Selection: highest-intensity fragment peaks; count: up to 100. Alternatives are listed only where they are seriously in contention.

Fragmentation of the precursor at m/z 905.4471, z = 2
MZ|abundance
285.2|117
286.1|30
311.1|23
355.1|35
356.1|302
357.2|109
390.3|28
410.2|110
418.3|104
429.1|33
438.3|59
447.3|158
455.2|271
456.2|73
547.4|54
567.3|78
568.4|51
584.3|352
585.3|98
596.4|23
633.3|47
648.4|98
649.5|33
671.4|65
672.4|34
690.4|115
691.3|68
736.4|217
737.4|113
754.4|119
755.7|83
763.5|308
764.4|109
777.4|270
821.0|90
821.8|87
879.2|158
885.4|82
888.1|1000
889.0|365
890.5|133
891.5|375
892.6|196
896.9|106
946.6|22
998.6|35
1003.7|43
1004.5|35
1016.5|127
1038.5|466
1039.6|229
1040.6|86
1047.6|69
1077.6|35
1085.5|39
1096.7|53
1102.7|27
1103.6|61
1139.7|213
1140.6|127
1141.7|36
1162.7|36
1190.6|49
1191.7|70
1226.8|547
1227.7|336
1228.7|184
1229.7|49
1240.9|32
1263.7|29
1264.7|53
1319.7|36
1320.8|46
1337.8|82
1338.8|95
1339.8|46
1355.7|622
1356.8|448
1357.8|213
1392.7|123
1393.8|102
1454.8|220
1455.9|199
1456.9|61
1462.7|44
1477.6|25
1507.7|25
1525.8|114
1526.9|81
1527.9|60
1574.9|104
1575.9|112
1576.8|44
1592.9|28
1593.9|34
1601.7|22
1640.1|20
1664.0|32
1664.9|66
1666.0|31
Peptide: [Carbamidomethyl]-LNAVESTFQDTESIAK - good
PTMs: carbamidomethylation on the N-terminus | Elemental formula: C77H124N20O30 | Calculated monoisotopic mass: 1808.8792 Da | Share of listed intensity explained: 57% | Backbone bonds with an ion: 13 of 15 | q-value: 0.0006 | Precursor neutral mass: 1808.880 Da | Stretches of unproven order: L1-N2, S13-I14
Peak identities:
418.3  y4+
547.4  y5+
648.4  y6+
763.5  y7+
891.5  y8+
1038.5  y9+
1139.7  y10+
1226.8  y11+
1355.7  y12+
1454.8  y13+
1525.8  y14+
285.2  b2+
356.1  b3+
455.2  b4+
584.3  b5+
671.4  b6+
1047.6  b9+
1162.7  b10+
1263.7  b11+
1392.7  b12+
1592.9  b14+
1664.0  b15+
1338.8  y12-NH3+
438.3  b4-NH3+
567.3  b5-NH3+
754.4  b7-H2O+
1462.7  b13-NH3+
1574.9  b14-H2O+
456.2  b4+ M+1
585.3  b5+ M+1
649.5  y6+ M+1
672.4  b6+ M+1
764.4  y7+ M+1
892.6  y8+ M+1
1039.6  y9+ M+1
1140.6  y10+ M+1
1227.7  y11+ M+1
1339.8  y12-NH3+ M+1
1356.8  y12+ M+1
1393.8  b12+ M+1
1455.9  y13+ M+1
1526.9  y14+ M+1
1593.9  b14+ M+1

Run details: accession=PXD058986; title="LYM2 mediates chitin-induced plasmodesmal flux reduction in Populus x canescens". The sample under study is from Populus tremula x Populus alba. Sample conditions: strain: INRA 717-1B4; material: leaf; extract: chitin bead affinity pull-down, SDS-PAGE gel slice in-gel tryptic digest. The digest was prepared with trypsin. Instrument: LTQ Orbitrap Velos. MS2 resolution: low (0.5 m/z tolerance).